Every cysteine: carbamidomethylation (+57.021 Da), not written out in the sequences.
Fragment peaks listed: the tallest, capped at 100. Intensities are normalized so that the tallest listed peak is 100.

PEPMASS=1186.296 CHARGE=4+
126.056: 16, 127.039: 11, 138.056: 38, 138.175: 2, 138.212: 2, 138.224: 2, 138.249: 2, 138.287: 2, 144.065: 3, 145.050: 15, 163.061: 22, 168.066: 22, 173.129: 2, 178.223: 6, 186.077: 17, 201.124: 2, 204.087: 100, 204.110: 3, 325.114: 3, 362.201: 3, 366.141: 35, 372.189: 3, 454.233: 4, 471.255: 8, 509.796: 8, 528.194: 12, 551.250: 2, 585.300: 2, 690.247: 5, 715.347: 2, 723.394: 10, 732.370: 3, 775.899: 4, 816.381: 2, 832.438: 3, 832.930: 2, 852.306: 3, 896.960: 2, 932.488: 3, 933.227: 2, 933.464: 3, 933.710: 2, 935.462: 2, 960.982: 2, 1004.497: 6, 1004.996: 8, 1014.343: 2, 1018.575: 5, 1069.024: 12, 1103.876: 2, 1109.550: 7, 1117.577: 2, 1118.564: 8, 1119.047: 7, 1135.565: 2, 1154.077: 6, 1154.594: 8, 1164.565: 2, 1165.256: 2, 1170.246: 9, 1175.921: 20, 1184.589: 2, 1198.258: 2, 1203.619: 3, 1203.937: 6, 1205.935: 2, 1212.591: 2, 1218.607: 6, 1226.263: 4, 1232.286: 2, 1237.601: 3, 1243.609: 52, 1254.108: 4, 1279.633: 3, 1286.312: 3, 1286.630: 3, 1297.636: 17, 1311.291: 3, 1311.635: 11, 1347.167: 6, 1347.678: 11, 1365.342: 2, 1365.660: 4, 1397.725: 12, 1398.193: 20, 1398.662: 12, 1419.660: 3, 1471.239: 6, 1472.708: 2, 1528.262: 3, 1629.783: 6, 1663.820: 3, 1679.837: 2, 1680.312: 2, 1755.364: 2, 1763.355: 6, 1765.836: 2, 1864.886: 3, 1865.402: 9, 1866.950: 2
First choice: SLGNVN[+1216.4229]FTVSAEAVESQELCGSEVPVVPEHGRK
Posterior probability: 90%
Modified residues: an N-glycan of composition HexNAc2Hex5 on N6
Matched intensity: 67%
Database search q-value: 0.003
Protein: Alpha-2-macroglobulin (A2M, Q7SIH1)
Protein positions: 865-897
Protein's organism: Bos taurus
Ions assigned: y_6 at 723.394; y_6++ at 362.201; y_9 at 1018.575; y_9++ at 509.796; y_14++ at 775.899; y_15++ at 832.438; y_16++ at 896.960; y_17++ at 960.982; y_18++ at 1004.497; y_19++ at 1069.024; y_20++ at 1118.564; y_21++ at 1154.077; y_22++ at 1218.607; y_23++ at 1254.108; y_24++ at 1297.636; y_25++ at 1347.167; y_27++ at 1471.239; y_28++ at 1528.262; b_2 at 201.124; b_4 at 372.189; b_5 at 471.255; b_6 at 585.300; b_7 at 732.370; b_9 at 932.488; y_20-H2O++ at 1109.550; b_5-NH3 at 454.233; b_7-NH3 at 715.347; b_8-NH3 at 816.381; a_2 at 173.129; HexNAc fragment at 138.056; HexNAc fragment at 144.065; HexNAc-2H2O at 168.066; HexNAc-H2O at 186.077; HexNAc at 204.087; HexHexNAc at 366.141; Hex2HexNAc at 528.194; Y0+++ at 1175.921; Y1+++ at 1243.609; Y2+++ at 1311.291; Y3+++ at 1365.342; Y0++ at 1763.355; Y1++ at 1864.886; y_18++ 13C at 1004.996; Y2+++ 13C at 1311.635; y_25++ 13C at 1347.678; Y1++ 13C at 1865.402

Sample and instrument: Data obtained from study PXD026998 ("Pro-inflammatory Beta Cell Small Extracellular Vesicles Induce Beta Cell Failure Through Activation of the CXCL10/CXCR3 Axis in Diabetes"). Sample source (organism): Mus musculus. Sample details: strain: MIN6; material: small extracellular vesicles from beta cells; treatment: pro-inflammatory cytokines. Proteins were subjected to digestion with trypsin. Fragmentation was carried out by HCD, with Orbitrap Fusion Lumos as the instrument.